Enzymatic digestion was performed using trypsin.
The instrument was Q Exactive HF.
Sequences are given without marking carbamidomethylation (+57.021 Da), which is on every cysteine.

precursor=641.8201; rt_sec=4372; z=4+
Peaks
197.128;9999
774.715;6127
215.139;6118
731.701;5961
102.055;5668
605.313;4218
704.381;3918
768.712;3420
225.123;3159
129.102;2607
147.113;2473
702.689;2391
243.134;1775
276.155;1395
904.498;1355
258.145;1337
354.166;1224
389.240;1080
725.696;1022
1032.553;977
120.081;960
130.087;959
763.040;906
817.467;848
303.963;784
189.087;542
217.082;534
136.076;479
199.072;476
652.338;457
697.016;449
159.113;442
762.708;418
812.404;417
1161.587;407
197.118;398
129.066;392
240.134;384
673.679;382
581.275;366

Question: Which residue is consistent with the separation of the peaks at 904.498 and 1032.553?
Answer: The gap is 128.055, which matches glutamine (Q), residue mass 128.059.

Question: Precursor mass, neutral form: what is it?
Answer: That works out to 2563.251 Da: (m/z − 1.00728) × 4.

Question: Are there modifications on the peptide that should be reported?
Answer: Nope.

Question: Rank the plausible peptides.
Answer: ELESSEDRLDKTEQSLVSELEK
ID confidence: 0.99
Other candidates: none close

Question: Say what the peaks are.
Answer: 774.715 is y20^3+ | 215.139 is a2 | 731.701 is y19^3+ | 102.055 is a1 | 605.313 is y5 | 704.381 is y6 | 225.123 is b2-18 | 129.102 is y1-18 | 147.113 is y1 | 702.689 is y18^3+ | 243.134 is b2 | 276.155 is y2 | 904.498 is y8 | 258.145 is y2-18 | 354.166 is b3-18 | 389.240 is y3 | 1032.553 is y9 | 130.087 is y1-17 | 817.467 is y7 | 189.087 is internal ES-28 | 217.082 is internal ES | 199.072 is internal ES-18 | 812.404 is y21^3+ | 673.679 is y17^3+

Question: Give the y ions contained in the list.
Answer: y1, y2, y3, y5, y6, y7, y8, y9, y17, y18, y19, y20 and y21.

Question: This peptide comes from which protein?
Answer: Leucine zipper protein 1 (Luzp1, Q8R4U7), residues 164 to 185.

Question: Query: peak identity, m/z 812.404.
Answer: The signal at m/z 812.404 corresponds to y21^3+, namely the last 21 residues (LESSEDRLDKTEQSLVSELEK), charge 3+.

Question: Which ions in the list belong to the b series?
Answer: b2.